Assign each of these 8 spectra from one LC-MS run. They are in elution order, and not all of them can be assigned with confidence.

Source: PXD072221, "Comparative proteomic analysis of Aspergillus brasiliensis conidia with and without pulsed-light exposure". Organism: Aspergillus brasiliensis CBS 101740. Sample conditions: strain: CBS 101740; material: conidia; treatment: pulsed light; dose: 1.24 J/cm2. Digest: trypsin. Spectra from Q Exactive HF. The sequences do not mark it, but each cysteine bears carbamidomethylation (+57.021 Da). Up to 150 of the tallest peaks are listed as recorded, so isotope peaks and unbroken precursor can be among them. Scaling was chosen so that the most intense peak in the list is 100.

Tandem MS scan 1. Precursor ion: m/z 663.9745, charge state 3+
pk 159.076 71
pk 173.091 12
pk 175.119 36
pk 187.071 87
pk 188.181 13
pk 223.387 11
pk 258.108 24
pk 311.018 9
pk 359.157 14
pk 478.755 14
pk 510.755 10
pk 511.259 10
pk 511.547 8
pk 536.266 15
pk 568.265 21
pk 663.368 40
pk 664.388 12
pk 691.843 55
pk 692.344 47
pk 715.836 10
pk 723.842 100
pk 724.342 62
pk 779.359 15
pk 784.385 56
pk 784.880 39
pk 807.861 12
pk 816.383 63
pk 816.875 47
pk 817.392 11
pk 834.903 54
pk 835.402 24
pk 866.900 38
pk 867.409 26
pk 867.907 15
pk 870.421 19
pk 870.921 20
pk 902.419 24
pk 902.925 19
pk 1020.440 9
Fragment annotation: [(175.119, "y1"), (510.755, "y7(2+)"), (568.265, "y8(2+)"), (723.842, "y11(2+)"), (816.383, "y13(2+)"), (866.900, "y14(2+)"), (902.419, "y15(2+)"), (187.071, "b2"), (258.108, "b3"), (359.157, "b4"), (478.755, "y7-CH4SO(2+)"), (536.266, "y8-CH4SO(2+)"), (691.843, "y11-CH4SO(2+)"), (779.359, "y12-NH3(2+)"), (784.385, "y13-CH4SO(2+)"), (807.861, "y13-NH3(2+)"), (834.903, "y14-CH4SO(2+)"), (870.421, "y15-CH4SO(2+)"), (159.076, "a2"), (173.091, "int(AT)"), (511.259, "y7(2+) 13C"), (692.344, "y11-CH4SO(2+) 13C"), (724.342, "y11(2+) 13C"), (784.880, "y13-CH4SO(2+) 13C"), (835.402, "y14-CH4SO(2+) 13C"), (867.409, "y14(2+) 13C"), (867.907, "y14(2+) 13C2"), (870.921, "y15-CH4SO(2+) 13C"), (902.925, "y15(2+) 13C")]
Top hit: DAATGQPVDDRHYIM(+15.99)ER (fairly confident, 90%)
Mods: oxidation on M15; Mass error: +0.3 ppm; Organism: Aspergillus brasiliensis

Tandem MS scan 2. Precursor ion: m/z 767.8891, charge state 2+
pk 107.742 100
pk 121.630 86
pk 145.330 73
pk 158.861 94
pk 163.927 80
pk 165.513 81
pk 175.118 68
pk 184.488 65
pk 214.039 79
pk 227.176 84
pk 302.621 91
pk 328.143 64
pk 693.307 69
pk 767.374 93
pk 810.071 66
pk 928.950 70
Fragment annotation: [(175.118, "y1"), (693.307, "y6"), (227.176, "b2")]
Top hit: LLNSEATINSSTER (tentative, 60%)

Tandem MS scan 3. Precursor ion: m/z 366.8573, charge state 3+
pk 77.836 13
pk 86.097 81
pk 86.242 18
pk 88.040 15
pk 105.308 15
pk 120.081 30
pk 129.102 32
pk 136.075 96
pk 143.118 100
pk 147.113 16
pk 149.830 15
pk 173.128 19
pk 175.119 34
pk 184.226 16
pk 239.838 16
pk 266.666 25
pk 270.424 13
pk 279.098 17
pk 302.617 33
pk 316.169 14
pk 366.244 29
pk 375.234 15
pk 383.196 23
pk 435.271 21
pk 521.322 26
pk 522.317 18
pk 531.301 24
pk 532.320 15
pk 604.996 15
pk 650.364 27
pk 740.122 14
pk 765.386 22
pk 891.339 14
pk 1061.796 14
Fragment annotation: [(175.119, "y1"), (521.322, "y4"), (650.364, "y5"), (765.386, "y6"), (383.196, "y6(2+)"), (316.169, "b3-H2O"), (143.118, "a2"), (279.098, "int(YD)"), (86.097, "Imm-L/I"), (88.040, "Imm-D"), (120.081, "Imm-F"), (136.075, "Imm-Y")]
Top hit: GIYDEFAKR (fairly confident, 95%)
Mods: none; Mass error: -0.4 ppm; Organism: Aspergillus brasiliensis

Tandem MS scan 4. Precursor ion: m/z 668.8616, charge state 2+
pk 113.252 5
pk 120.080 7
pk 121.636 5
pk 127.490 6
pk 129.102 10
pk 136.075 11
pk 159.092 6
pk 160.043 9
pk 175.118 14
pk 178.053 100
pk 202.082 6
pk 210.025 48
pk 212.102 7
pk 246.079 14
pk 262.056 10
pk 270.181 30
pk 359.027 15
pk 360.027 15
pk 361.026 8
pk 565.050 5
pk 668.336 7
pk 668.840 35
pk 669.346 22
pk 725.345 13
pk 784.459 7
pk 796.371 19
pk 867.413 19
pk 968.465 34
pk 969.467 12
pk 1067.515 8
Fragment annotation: [(725.345, "y7"), (796.371, "y8"), (867.413, "y9"), (968.465, "y10"), (1067.515, "y11"), (270.181, "b3"), (129.102, "a2"), (136.075, "Imm-Y"), (969.467, "y10 13C")]
Top hit: VGIVTAAGYTDAAK (fairly confident, 90%)
Mods: none; Mass error: +3.9 ppm; Organism: Aspergillus brasiliensis

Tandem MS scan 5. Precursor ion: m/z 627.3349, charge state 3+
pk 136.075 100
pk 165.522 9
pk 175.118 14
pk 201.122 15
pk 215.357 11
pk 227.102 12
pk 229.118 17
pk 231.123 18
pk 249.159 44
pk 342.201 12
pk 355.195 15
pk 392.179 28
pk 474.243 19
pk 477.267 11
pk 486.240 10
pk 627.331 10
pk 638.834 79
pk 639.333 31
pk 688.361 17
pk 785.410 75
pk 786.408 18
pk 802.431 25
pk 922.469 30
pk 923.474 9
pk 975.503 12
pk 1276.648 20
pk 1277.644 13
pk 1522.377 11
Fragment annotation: [(175.118, "y1"), (688.361, "y6"), (785.410, "y7"), (922.469, "y8"), (1276.648, "y11"), (638.834, "y11(2+)"), (392.179, "b3"), (249.159, "a2"), (627.331, "p(3+)"), (201.122, "int(LD-CO)"), (227.102, "int(PE)"), (229.118, "int(LD)"), (342.201, "int(LDL)"), (355.195, "int(PEK)"), (136.075, "Imm-Y"), (639.333, "y11(2+) 13C"), (786.408, "y7 13C"), (923.474, "y8 13C"), (1277.644, "y11 13C")]
Top hit: YLDLVPEKHPEAEIAR (fairly confident, 90%)
Mods: none; Mass error: -0.6 ppm; Organism: Aspergillus brasiliensis

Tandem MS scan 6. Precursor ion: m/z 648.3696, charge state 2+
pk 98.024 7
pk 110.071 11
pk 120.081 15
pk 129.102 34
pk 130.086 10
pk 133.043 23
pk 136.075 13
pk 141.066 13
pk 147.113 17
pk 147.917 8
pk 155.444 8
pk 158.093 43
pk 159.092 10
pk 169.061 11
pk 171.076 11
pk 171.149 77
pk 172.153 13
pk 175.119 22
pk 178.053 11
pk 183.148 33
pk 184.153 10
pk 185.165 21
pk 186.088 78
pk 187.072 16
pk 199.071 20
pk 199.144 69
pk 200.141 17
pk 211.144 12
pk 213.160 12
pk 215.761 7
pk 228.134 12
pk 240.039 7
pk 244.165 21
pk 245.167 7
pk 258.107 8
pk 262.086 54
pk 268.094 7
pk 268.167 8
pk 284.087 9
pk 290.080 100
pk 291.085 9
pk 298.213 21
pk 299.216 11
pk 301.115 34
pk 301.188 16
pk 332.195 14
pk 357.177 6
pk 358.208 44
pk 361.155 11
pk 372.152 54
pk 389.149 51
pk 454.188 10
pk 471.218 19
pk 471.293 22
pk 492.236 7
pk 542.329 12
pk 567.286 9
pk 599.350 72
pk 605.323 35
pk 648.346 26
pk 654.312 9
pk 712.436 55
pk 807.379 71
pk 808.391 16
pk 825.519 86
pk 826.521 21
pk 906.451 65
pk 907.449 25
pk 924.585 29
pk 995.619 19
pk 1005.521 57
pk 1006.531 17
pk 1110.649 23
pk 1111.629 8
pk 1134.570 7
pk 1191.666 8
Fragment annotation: [(147.113, "y1"), (244.165, "y2"), (301.188, "y3"), (358.208, "y4"), (471.293, "y5"), (542.329, "y6"), (599.350, "y7"), (712.436, "y8"), (825.519, "y9"), (924.585, "y10"), (995.619, "y11"), (1110.649, "y12"), (186.088, "b2"), (301.115, "b3"), (372.152, "b4"), (471.218, "b5"), (129.102, "y1-H2O"), (130.086, "y1-NH3"), (169.061, "b2-NH3"), (284.087, "b3-NH3"), (454.188, "b5-NH3"), (158.093, "a2"), (185.165, "int(VL-CO)"), (187.072, "int(AD)"), (213.160, "int(VL)"), (228.134, "int(IGG)"), (258.107, "int(ADA)"), (357.177, "int(ADAV)"), (245.167, "y2 13C"), (826.521, "y9 13C")]
Top hit: NADAVLLGAIGGPK (confident, 99%)
Mods: none; Mass error: +0.1 ppm; Organism: Aspergillus brasiliensis

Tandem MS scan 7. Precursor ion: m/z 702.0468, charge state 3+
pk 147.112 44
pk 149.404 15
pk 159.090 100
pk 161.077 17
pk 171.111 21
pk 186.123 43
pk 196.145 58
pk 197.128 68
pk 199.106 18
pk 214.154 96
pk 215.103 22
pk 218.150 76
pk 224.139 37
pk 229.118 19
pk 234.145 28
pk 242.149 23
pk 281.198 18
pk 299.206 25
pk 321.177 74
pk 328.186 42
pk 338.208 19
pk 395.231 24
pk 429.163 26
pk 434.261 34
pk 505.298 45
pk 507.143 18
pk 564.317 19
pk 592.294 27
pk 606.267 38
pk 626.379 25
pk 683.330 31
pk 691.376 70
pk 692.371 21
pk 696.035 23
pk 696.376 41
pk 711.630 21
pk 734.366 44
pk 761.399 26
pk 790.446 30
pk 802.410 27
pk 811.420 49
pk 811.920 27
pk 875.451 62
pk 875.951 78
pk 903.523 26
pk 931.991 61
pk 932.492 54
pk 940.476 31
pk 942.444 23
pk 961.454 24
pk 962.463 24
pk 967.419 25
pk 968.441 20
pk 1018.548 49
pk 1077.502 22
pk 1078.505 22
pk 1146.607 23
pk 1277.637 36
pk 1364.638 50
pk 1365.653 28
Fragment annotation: [(147.112, "y1"), (234.145, "y2"), (321.177, "y3"), (434.261, "y4"), (505.298, "y5"), (691.376, "y6"), (790.446, "y7"), (903.523, "y8"), (1018.548, "y9"), (811.420, "y15(2+)"), (875.451, "y17(2+)"), (931.991, "y18(2+)"), (242.149, "b2"), (802.410, "y15-H2O(2+)"), (224.139, "b2-H2O"), (338.208, "b3-NH3"), (395.231, "b4-NH3"), (940.476, "b10-H2O"), (592.294, "b12-H2O(2+)"), (214.154, "a2"), (696.035, "p-H2O(3+)"), (696.376, "p-NH3(3+)"), (171.111, "int(LG)"), (229.118, "int(DL)"), (328.186, "int(DLV)"), (159.090, "Imm-W"), (811.920, "y15(2+) 13C"), (875.951, "y17(2+) 13C"), (932.492, "y18(2+) 13C")]
Top hit: QILGATSSAEKDLVWAISSK (confident, 99%)
Mods: none; Mass error: -1.2 ppm; Organism: Aspergillus brasiliensis

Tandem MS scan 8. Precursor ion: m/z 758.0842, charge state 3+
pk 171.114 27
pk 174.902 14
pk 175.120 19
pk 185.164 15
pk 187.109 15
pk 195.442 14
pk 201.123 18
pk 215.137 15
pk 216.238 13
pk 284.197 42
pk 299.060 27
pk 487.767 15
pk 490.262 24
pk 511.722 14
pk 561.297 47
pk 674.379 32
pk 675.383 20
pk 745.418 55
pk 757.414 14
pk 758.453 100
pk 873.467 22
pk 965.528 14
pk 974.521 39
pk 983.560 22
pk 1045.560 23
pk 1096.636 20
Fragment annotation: [(490.262, "y5"), (561.297, "y6"), (674.379, "y7"), (745.418, "y8"), (873.467, "y9"), (974.521, "y10"), (487.767, "y10(2+)"), (1045.560, "y11"), (171.114, "b2"), (284.197, "b3"), (983.560, "b12"), (1096.636, "b13"), (201.123, "y2-NH3"), (965.528, "b12-H2O"), (215.137, "int(IT)"), (675.383, "y7 13C")]
Top hit: VALITGGGSGIGLMATQALATNGAK (fairly confident, 90%)
Mods: none; Mass error: +2.2 ppm; Organism: Aspergillus brasiliensis